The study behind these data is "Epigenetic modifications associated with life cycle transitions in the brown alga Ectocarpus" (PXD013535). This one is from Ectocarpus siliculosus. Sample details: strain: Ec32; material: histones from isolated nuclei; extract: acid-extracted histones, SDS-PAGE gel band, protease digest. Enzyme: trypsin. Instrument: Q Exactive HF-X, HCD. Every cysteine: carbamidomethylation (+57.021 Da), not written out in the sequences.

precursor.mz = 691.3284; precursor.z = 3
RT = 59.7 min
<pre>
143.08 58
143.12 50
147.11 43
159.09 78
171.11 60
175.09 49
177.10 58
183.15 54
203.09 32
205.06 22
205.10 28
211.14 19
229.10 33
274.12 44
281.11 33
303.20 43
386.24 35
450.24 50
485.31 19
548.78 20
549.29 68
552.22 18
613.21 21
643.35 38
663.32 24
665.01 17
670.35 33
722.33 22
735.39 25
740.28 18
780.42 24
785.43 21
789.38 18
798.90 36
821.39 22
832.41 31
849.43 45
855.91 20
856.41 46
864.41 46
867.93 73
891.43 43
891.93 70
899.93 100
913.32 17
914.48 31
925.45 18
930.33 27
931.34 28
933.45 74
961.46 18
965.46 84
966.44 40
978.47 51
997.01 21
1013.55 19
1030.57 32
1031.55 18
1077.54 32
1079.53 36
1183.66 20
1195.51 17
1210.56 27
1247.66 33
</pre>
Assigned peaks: 147.11 (y1 +K), 303.20 (y3 +GV), 450.24 (y4 +M(ox)), 735.39 (y6 +WV), 849.43 (y7 +N), 978.47 (y8 +E), 1077.54 (y9 +V), 1247.66 (y11 +GL), 864.41 (y15(2+)), 899.93 (y16(2+) +A), 965.46 (y17(2+) +M), 143.08 (b2 +AA), 274.12 (b3 +M), 386.24 (y4-64), 485.31 (y5-64), 785.43 (y7-64), 1013.55 (y9-64), 1183.66 (y11-64), 832.41 (y15-64(2+)), 855.91 (y15-17(2+)), 867.93 (y16-64(2+)), 933.45 (y17-64(2+)), 159.09 (W immonium)
Proposed peptide: AAMANNDHGLVENWVM(ox)GVK (almost certain, 99%)
PTMs: oxidation on M16
Molecular formula: C88H138N26O28S2
Calculated monoisotopic mass: 2070.9615 Da
Bonds covered: 11 of 18
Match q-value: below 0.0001
Species: Ectocarpus siliculosus
Stretches of unproven order: N5-H8, G9-L10, W14-V15, G17-V18